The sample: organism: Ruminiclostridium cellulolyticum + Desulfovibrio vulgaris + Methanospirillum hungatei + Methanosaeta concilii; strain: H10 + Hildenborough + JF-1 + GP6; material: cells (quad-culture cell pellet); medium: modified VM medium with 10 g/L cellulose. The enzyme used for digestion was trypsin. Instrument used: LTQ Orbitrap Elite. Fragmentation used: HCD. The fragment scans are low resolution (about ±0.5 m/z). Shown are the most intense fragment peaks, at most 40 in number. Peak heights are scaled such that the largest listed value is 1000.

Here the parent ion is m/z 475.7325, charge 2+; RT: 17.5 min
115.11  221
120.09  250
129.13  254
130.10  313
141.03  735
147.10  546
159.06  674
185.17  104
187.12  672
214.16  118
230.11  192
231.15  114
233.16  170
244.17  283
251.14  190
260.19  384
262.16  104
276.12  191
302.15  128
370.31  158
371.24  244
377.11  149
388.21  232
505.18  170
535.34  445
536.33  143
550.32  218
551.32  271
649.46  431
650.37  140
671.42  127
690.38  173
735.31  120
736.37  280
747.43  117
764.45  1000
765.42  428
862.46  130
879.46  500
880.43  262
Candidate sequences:
* ADDNFQIK, probability 0.99
Modifications: none | Chemical formula: C41H63N11O15 | Monoisotopic mass: 949.4505 Da | Bonds covered: 7 of 7 | Source protein: Extracellular solute-binding protein family 1 (Ccel_0145, B8I4H9) | Organism: Ruminiclostridium cellulolyticum | Order not fixed by the main ion series: none
Fragment assignments: {"immonium F": 120.09, "y1-H2O": 129.13, "y1-NH3": 130.10, "y1": 147.10, "a2": 159.06, "b2": 187.12, "y2": 260.19, "b3": 302.15, "y3-H2O": 370.31, "y3-NH3": 371.24, "y3": 388.21, "y4": 535.34, "y4 M+1": 536.33, "y5": 649.46, "y5 M+1": 650.37, "y6-NH3": 747.43, "y6": 764.45, "y6 M+1": 765.42, "y7-NH3": 862.46, "y7": 879.46, "y7 M+1": 880.43}